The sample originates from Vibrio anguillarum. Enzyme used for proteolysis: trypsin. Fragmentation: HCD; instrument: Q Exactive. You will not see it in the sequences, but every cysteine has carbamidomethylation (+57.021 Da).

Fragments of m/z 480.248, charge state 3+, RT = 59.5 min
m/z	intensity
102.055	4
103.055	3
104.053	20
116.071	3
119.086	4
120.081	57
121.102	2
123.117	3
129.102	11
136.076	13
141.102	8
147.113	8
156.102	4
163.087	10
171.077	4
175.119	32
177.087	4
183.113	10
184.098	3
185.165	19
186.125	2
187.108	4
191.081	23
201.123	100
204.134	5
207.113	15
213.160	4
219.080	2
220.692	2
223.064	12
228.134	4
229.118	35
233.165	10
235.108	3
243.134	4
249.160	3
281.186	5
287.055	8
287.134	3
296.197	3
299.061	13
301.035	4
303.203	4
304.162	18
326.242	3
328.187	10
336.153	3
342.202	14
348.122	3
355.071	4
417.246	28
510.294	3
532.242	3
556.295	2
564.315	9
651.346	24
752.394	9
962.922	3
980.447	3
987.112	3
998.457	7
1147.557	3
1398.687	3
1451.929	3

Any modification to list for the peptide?
Negative.

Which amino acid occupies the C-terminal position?
R (arginine).

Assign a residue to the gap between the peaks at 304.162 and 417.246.
The step is 113.084; leucine or isoleucine (L/I) has residue mass 113.084 and matches it.

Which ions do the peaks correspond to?
175.119,y1
304.162,y2
417.246,y3
564.315,y4
651.346,y5
752.394,y6
998.457,y8
229.118,b2
342.202,b3
556.295,b5
287.134,y2-NH3
980.447,y8-H2O
201.123,a2
185.165,internal IV-CO
207.113,internal SF-CO
213.160,internal IV
235.108,internal SF
243.134,internal IE
326.242,internal LIV
328.187,internal IVD
336.153,internal TSF
348.122,internal DMT
102.055,E immonium
104.053,M immonium
120.081,F immonium

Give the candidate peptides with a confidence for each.
DLIVDMTSFIER (firm)

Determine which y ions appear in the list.
y1, y2, y3, y4, y5, y6 and y8.